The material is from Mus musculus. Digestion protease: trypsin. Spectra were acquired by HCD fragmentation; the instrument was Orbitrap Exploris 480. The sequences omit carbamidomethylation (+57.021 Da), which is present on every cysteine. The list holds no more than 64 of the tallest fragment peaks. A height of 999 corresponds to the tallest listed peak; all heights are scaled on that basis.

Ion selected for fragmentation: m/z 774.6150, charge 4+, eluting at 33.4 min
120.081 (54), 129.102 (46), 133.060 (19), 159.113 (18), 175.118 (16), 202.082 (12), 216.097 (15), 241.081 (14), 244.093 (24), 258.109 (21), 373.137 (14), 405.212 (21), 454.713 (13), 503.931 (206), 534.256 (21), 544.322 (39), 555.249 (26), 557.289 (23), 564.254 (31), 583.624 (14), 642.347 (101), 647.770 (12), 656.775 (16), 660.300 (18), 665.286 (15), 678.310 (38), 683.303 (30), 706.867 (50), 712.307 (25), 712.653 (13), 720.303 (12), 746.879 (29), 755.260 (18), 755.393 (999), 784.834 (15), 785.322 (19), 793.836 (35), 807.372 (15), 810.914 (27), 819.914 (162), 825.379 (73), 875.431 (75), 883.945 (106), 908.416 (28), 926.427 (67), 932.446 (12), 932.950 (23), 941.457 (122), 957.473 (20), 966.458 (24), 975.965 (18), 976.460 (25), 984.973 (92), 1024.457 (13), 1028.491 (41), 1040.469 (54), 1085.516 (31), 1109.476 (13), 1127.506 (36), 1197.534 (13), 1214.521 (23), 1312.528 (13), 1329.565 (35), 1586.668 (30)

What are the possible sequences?
1. KFEEGSFTNSSDQEPEGLRPSGGDVQAAR 0.99

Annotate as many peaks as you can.
175.118: y1
544.322: y5
957.473: y10
557.289: y11^2
642.347: y13^2
706.867: y14^2
755.393: y15^2
503.931: y15^3
819.914: y16^2
883.945: y17^2
941.457: y18^2
984.973: y19^2
1028.491: y20^2
1085.516: y21^2
405.212: b3
534.256: b4
678.310: b6
825.379: b7
926.427: b8
1040.469: b9
1127.506: b10
564.254: b10^2
1329.565: b12
665.286: b12^2
1586.668: b14
793.836: b14^2
746.879: y15-NH3^2
810.914: y16-H2O^2
875.431: y17-NH3^2
932.446: y18-H2O^2
932.950: y18-NH3^2
975.965: y19-H2O^2
976.460: y19-NH3^2
660.300: b6-H2O
807.372: b7-H2O
908.416: b8-H2O
454.713: b8-H2O^2
555.249: b10-H2O^2
1312.528: b12-NH3
656.775: b12-NH3^2
720.303: b13-H2O^2
784.834: b14-H2O^2
785.322: b14-NH3^2
202.082: NS internal
216.097: TN internal
244.093: DQ internal
258.109: QE internal
373.137: DQE internal
120.081: immonium F

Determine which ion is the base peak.
m/z: 755.393 | Ion: y15^2 | Description: the last 15 residues (PEGLRPSGGDVQAAR), charge 2+